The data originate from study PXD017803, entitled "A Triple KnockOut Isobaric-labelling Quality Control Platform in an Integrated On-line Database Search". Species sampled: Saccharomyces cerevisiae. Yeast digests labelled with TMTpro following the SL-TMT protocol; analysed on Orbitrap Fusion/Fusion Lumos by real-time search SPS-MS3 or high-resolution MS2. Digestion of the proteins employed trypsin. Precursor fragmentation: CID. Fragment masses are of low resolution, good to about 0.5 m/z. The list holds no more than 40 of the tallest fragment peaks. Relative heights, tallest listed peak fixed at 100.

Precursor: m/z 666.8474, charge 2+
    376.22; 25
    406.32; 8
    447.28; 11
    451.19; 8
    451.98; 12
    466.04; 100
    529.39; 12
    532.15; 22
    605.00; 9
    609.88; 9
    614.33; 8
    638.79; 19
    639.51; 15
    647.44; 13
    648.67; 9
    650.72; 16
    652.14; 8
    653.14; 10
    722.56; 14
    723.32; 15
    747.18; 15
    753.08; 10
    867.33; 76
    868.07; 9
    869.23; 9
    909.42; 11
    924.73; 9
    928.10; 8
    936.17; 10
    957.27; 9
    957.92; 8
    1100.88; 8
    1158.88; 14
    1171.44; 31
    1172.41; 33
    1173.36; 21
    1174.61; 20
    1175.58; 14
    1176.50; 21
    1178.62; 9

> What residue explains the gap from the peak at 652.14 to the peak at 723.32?
The two peaks differ by 71.18; this matches alanine (A), residue mass 71.04.

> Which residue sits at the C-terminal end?
Arginine (R).

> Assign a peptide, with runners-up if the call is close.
{"[+304.2054]-AAYAADGYAR": "99%"}

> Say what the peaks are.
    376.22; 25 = b1
    406.32; 8 = ?
    447.28; 11 = b2
    451.19; 8 = ?
    451.98; 12 = ?
    466.04; 100 = y4
    529.39; 12 = ?
    532.15; 22 = ?
    605.00; 9 = ?
    609.88; 9 = ?
    614.33; 8 = ?
    638.79; 19 = ?
    639.51; 15 = ?
    647.44; 13 = ?
    648.67; 9 = ?
    650.72; 16 = ?
    652.14; 8 = y6
    653.14; 10 = ?
    722.56; 14 = ?
    723.32; 15 = y7
    747.18; 15 = ?
    753.08; 10 = ?
    867.33; 76 = b6
    868.07; 9 = ?
    869.23; 9 = ?
    909.42; 11 = ?
    924.73; 9 = ?
    928.10; 8 = ?
    936.17; 10 = ?
    957.27; 9 = y9
    957.92; 8 = ?
    1100.88; 8 = ?
    1158.88; 14 = ?
    1171.44; 31 = ?
    1172.41; 33 = ?
    1173.36; 21 = ?
    1174.61; 20 = ?
    1175.58; 14 = ?
    1176.50; 21 = ?
    1178.62; 9 = ?